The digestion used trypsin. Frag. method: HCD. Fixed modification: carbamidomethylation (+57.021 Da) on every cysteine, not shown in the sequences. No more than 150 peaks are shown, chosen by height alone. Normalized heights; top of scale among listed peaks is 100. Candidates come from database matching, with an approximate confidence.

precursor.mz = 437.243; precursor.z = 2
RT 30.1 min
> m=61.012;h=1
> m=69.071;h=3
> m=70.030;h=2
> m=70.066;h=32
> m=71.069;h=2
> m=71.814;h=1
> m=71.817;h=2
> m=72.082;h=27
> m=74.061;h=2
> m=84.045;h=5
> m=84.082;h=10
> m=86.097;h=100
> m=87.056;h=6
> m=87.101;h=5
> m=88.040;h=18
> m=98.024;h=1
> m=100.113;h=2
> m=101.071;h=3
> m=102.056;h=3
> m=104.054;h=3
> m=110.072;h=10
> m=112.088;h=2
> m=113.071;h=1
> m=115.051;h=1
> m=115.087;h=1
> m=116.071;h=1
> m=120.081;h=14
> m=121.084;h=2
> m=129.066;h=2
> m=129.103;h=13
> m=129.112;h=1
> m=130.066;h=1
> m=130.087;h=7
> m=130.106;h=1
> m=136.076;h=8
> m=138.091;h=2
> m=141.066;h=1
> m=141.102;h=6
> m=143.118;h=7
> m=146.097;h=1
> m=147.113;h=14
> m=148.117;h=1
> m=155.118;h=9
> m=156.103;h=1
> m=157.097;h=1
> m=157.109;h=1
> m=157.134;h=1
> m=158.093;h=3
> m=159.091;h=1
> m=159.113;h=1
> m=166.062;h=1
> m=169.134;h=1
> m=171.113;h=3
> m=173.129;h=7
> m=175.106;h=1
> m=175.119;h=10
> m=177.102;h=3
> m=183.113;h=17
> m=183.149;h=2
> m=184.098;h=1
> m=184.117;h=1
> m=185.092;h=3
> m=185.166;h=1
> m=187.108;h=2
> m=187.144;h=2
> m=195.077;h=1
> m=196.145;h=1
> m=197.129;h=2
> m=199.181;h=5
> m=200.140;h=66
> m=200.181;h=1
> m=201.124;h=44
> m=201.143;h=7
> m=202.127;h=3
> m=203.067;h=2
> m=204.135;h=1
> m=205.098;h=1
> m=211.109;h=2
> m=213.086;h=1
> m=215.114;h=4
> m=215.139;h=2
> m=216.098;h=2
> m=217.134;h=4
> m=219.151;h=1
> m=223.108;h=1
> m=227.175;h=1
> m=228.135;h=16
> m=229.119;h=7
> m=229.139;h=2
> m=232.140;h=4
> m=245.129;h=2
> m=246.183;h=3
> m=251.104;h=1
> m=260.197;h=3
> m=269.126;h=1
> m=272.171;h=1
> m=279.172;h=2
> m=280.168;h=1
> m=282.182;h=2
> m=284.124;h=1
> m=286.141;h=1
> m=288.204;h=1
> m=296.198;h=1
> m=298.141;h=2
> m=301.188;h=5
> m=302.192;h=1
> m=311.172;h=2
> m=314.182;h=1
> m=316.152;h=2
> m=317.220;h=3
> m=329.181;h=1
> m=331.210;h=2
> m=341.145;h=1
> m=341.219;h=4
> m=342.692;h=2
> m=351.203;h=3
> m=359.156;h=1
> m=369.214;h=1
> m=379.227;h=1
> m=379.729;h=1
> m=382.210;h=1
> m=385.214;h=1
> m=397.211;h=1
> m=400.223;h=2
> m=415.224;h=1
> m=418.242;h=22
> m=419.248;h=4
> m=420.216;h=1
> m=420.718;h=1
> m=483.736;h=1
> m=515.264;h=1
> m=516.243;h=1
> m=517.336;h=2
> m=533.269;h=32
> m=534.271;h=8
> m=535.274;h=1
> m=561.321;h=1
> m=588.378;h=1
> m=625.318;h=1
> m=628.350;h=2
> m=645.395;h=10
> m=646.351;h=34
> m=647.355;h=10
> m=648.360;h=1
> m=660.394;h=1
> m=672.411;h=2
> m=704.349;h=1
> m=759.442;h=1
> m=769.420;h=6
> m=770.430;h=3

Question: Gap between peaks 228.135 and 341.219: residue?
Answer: For a gap of 113.084, the match is leucine or isoleucine (L/I), with residue mass 113.084.

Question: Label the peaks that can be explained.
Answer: imm. L/I at 86.10, a2 at 200.14, internal-ID-CO at 201.12, y6 at 646.35, y5 at 533.27, imm. V at 72.08, y4 at 418.24, imm. D at 88.04, b2 at 228.14, internal-VG-CO at 129.10, y1 at 175.12, y6 13C at 647.36, y5 13C at 534.27, a2 13C at 201.14, internal-ID at 229.12, a1 at 87.06, imm. L/I 13C at 87.10, internal-LI-CO at 199.18, y2-NH3 at 215.11, y4 13C at 419.25, b3 at 341.22, y2 at 232.14, internal-ID-CO 13C at 202.13, y1-NH3 at 158.09, internal-IDS at 316.15, y3 at 331.21, internal-SV at 187.11, internal-IDS-H2O at 298.14, b2 13C at 229.14, b2-NH3 at 211.11, imm. R-NH3 at 112.09, internal-DS at 203.07, y5-H2O at 515.26, y5-NH3 at 516.24, y6 13C2 at 648.36, y5 13C2 at 535.27, internal-LI at 227.18, b6-NH3 at 625.32, y1-H2O at 157.11, y7 at 759.44, internal-SV-CO at 159.11, internal-DSVG at 359.16, internal-VG at 157.10, y3-NH3 at 314.18, imm. R at 129.11

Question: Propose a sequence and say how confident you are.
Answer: NLIDSVGR
Confidence in the match: confident

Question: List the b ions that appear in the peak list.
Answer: b2 and b3.

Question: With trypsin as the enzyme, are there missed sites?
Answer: Missed sites: 0.

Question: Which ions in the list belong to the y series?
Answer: y1, y2, y3, y4, y5, y6 and y7.

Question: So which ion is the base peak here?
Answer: It is imm. L/I at m/z 86.097: the immonium ion of leucine or isoleucine.